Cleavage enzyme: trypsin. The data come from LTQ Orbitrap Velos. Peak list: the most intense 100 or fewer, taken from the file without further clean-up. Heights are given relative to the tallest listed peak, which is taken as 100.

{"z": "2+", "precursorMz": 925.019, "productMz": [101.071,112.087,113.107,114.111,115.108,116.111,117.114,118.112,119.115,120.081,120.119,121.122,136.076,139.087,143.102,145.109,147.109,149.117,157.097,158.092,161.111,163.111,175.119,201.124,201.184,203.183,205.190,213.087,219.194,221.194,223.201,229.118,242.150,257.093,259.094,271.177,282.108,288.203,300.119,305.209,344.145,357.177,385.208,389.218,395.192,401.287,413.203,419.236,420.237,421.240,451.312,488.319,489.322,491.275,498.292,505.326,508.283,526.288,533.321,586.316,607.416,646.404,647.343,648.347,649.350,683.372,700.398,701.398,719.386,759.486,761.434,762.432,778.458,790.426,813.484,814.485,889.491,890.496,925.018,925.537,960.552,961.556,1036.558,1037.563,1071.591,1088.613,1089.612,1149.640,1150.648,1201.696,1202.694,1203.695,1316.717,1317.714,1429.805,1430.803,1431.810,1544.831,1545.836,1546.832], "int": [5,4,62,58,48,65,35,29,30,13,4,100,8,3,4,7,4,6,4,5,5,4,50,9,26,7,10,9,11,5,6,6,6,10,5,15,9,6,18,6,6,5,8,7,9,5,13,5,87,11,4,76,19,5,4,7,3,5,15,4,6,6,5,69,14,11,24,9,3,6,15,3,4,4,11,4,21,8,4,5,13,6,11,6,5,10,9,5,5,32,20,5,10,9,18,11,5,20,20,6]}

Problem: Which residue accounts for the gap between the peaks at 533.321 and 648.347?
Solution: The spacing comes out at 115.026. That corresponds to aspartate (D), residue mass 115.027.

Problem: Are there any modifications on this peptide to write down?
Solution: Yes, as follows: an iTRAQ 8-plex tag on the N-terminus.

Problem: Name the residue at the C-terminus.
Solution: Residue: arginine (R).

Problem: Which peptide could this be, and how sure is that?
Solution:
  [iTRAQ8plex]-DLDIQFLPDSIIR - high

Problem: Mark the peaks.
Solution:
101.071: imm Q
112.087: imm R-NH3
113.107: reporter
114.111: reporter
115.108: reporter
116.111: reporter
117.114: reporter
118.112: reporter
119.115: reporter
120.119: reporter
121.122: reporter
158.092: y1-NH3
175.119: y1
201.124: internal SI
213.087: internal PD
229.118: internal LD
242.150: internal IQ
271.177: y2-NH3
282.108: internal PDS-H2O
288.203: y2
300.119: internal PDS
357.177: internal DIQ
389.218: internal IQF
401.287: y3
413.203: internal LPDS
420.237: b1
421.240: b1+i
488.319: y4
489.322: y4+i
505.326: a2
526.288: internal PDSII
533.321: b2
586.316: y5-NH3
648.347: b3
649.350: b3+i
683.372: y6-NH3
700.398: y6
701.398: y6+i
761.434: b4
762.432: b4+i
813.484: y7
814.485: y7+i
889.491: b5
890.496: b5+i
925.018: p^2
960.552: y8
961.556: y8+i
1036.558: b6
1037.563: b6+i
1071.591: y9-NH3
1088.613: y9
1089.612: y9+i
1149.640: b7
1150.648: b7+i
1201.696: y10
1202.694: y10+i
1203.695: y10+2i
1316.717: y11
1317.714: y11+i
1429.805: y12
1430.803: y12+i
1431.810: y12+2i
1544.831: b11-NH3
1545.836: b11-NH3+i
1546.832: b11-NH3+2i